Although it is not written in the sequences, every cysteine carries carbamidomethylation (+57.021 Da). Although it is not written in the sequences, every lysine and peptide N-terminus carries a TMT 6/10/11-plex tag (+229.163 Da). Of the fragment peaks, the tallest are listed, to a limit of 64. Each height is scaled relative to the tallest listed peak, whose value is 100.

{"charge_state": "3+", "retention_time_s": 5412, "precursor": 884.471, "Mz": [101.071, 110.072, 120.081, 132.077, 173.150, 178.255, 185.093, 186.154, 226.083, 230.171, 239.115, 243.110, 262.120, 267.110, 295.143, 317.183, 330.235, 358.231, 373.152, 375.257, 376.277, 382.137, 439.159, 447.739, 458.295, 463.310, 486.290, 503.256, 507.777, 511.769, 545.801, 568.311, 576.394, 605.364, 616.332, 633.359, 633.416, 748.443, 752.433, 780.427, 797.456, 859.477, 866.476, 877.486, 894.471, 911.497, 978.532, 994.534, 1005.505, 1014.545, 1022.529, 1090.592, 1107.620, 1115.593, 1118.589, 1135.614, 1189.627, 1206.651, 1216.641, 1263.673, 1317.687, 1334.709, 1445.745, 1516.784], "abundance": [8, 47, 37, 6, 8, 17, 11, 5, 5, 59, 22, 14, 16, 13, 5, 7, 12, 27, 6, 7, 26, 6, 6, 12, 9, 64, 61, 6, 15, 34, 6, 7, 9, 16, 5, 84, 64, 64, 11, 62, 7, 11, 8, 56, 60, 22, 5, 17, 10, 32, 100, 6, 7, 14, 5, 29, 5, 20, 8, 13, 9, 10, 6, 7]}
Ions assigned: b6 (1022.529), b3 (633.359), y2 (463.310), y4 (633.416), y5 (748.443), b4 (780.427), b2 (486.290), b5 (894.471), cleaved tag (230.171), y6 (877.486), immonium H (110.072), immonium F (120.081), y7 (1014.545), b7 (1135.614), b1 (358.231), y1 (376.277), internal TH (239.115), b8 (1206.651), a6 (994.534), internal FN (262.120), a3 (605.364), y7++ (507.777), internal NQ (243.110), y8 (1115.593), internal HE (267.110), b9 (1263.673), a1 (330.235), a4 (752.433), y6-H2O (859.477), b10 (1334.709), b6-NH3 (1005.505), y10 (1317.687), y3 (576.394), a2 (458.295), y9 (1216.641), immonium Q (101.071), a5 (866.476), y13 (1516.784), a7 (1107.620), internal HED (382.137), y12 (1445.745), internal HEDG (439.159), b7-NH3 (1118.589), internal FF (295.143), b3-NH3 (616.332), b8-NH3 (1189.627)
Candidate peptides: {"QQFFNQIAGATTTHEDGISK": "99%"}
Elemental formula: C111[13C]8H185N29[15N]2O37; Calculated mass: 2650.3757 Da; Explained intensity: 87%; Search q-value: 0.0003; Source protein: Molybdopterin oxidoreductase (Dhaf_1950, B8FR75); Residues the ladder does not order: none

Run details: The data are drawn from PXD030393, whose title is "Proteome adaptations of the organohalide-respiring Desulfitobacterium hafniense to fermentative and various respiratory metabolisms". Sample source (organism): Desulfitobacterium hafniense DCB-2. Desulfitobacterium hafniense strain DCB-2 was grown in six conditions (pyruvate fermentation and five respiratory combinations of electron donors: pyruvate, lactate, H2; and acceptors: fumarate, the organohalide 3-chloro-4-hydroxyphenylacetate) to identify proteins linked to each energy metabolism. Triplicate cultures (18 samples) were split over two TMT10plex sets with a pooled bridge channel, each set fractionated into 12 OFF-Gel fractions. Sample conditions: strain: DCB-2; material: cells; extract: OFF-Gel peptide fraction; fraction: 05. The digest was prepared with trypsin. Instrument: Orbitrap Fusion Lumos (fragmentation by HCD).